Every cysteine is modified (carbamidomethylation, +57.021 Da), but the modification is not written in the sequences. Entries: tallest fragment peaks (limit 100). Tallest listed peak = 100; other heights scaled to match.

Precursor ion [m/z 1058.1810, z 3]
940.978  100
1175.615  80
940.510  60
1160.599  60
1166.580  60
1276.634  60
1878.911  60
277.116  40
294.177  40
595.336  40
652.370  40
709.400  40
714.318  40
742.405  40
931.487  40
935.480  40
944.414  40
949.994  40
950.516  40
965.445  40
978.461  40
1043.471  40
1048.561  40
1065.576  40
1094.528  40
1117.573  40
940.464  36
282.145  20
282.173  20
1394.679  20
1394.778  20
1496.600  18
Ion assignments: {"294.177": "y2 +FK", "595.336": "y5 +STL", "652.370": "y6 +G", "709.400": "y7 +G", "1065.576": "y10 +QVE", "1878.911": "y17", "965.445": "b8", "1276.634": "b11-H2O"}
Assignment: FFEEEGLLEVTPPCMVQTQVEGGSTLFK
Confidence in the match: very likely
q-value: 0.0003
Residues whose order the peaks leave open: F1-L8, E9-T11, P12-T18, Q19-E21, S24-L26, F27-K28

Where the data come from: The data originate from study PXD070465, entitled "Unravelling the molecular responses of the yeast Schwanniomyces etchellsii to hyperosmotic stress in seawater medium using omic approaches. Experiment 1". Sample details: organism: Schwanniomyces etchellsii; strain: CECT 11406; material: yeast cells. The protein sample was treated with trypsin for digestion. The instrument used was TripleTOF 6600+.